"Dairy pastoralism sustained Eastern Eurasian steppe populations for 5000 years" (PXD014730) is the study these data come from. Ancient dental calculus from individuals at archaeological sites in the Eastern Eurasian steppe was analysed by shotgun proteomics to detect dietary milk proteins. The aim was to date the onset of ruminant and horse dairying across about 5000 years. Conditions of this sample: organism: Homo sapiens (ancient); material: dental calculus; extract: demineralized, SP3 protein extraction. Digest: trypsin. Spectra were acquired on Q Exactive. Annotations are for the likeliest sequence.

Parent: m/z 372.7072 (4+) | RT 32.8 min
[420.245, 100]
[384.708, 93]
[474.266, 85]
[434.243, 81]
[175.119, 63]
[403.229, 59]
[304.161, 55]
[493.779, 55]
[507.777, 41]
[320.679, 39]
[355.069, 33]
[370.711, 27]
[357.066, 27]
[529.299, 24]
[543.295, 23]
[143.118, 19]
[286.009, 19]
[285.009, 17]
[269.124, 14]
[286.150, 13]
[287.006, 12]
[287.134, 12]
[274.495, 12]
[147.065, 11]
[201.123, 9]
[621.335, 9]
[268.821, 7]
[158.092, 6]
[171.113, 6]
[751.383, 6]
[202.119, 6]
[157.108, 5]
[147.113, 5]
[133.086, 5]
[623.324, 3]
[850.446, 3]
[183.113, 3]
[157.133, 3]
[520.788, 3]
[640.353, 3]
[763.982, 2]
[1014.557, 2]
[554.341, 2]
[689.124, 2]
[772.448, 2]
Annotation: 175.119 is y1 | 304.161 is y2 | 403.229 is y3 | 202.119 is y3^2+ | 474.266 is y4 | 621.335 is y5 | 286.150 is b2 | 640.353 is b5 | 320.679 is b5^2+ | 384.708 is b6^2+ | 434.243 is b7^2+ | 507.777 is b8^2+ | 543.295 is b9^2+ | 157.108 is y1-H2O | 158.092 is y1-NH3 | 287.134 is y2-NH3 | 269.124 is b2-NH3 | 623.324 is b5-NH3 | 751.383 is b6-NH3 | 850.446 is b7-NH3 | 143.118 is AV-CO internal | 171.113 is AV internal
Putative peptide: REPTRQVFAVQ[Deamidated]R
Posterior probability: 99%
Alternative assignments: nothing close
Chemical formula: C64H106N22O19
Precursor mass error: -0.5 ppm
Share of listed intensity explained: 63%
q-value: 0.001
Measured neutral mass: 1486.800 Da
Order not fixed by the main ion series: R1-E2, P3-R5